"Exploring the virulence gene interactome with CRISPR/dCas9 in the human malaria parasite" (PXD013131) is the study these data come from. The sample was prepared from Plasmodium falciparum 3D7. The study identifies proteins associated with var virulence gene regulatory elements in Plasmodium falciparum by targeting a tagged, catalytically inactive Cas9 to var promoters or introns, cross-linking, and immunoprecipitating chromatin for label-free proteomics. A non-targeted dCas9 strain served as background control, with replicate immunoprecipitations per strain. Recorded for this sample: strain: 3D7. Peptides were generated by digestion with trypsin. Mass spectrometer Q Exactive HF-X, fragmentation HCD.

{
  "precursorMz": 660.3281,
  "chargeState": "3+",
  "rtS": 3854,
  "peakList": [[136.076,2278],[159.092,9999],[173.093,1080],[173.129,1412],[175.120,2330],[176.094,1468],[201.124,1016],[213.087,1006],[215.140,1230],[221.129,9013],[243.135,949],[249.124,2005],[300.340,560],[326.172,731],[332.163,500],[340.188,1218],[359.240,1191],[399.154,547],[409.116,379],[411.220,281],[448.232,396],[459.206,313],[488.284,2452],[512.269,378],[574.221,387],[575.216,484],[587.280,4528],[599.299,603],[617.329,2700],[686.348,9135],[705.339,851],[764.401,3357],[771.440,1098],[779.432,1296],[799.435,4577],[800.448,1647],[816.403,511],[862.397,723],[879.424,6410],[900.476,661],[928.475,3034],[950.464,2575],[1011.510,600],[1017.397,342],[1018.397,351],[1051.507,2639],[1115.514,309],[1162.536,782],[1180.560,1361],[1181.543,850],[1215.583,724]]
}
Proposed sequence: LRDSDVIETADFEEAIR (99%)
PTMs: none
Theoretical neutral mass: 1977.9643 Da
Precursor error: -0.9 ppm
Backbone bonds with an ion: 11 of 16
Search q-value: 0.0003
From protein: DNA helicase (PF3D7_0705400, Q8IC16)
Protein positions: 695-711
Observed mass: 1977.962 Da
Fragment annotation:
TA internal	173.093
y1	175.120
IE-CO internal	215.140
IE internal	243.135
y3	359.240
y4	488.284
b5	587.280
b11-H2O++	599.299
y5	617.329
b6	686.348
y6	764.401
a7	771.440
b7	799.435
y7-NH3	862.397
y7	879.424
a8	900.476
b8	928.475
y8	950.464
b9-H2O	1011.510
y9	1051.507
y10-H2O	1162.536
y10	1180.560
b11	1215.583